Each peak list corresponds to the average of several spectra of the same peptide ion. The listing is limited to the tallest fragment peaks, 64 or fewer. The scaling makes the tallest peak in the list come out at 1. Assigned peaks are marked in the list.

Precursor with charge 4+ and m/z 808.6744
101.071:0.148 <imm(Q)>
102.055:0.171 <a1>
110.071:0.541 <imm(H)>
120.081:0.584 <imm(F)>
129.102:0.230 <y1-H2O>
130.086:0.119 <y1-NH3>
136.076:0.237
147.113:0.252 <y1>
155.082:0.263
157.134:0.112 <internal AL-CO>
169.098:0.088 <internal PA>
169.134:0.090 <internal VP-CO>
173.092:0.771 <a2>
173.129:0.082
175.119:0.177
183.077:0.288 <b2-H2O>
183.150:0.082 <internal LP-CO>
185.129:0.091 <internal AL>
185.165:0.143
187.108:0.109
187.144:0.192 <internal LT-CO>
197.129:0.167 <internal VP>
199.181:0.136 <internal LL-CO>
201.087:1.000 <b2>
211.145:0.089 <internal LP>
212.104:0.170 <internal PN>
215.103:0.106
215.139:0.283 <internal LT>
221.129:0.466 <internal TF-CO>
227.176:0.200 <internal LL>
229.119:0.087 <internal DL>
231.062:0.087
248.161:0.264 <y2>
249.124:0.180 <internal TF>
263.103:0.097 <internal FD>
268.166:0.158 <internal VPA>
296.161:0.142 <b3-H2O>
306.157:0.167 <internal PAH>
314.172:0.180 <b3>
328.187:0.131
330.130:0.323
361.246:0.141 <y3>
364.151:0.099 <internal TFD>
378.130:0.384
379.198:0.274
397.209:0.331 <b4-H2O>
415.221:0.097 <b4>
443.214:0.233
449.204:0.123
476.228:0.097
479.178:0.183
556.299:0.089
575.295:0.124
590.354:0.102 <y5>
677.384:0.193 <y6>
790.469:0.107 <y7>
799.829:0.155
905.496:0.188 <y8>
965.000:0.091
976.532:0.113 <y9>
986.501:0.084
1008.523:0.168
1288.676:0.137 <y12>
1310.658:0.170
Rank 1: EALTFDDVLLVPAHSTVLPNTADLSTQLTK with a sodium ion in place of a proton (+21.982 Da) (unlocalised) (90%)
Protein: Inosine-5'-monophosphate dehydrogenase (guaB, P0ADG7)
Taxon: Escherichia coli

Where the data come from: The analysed material came from Escherichia coli. Acquired with HCD fragmentation.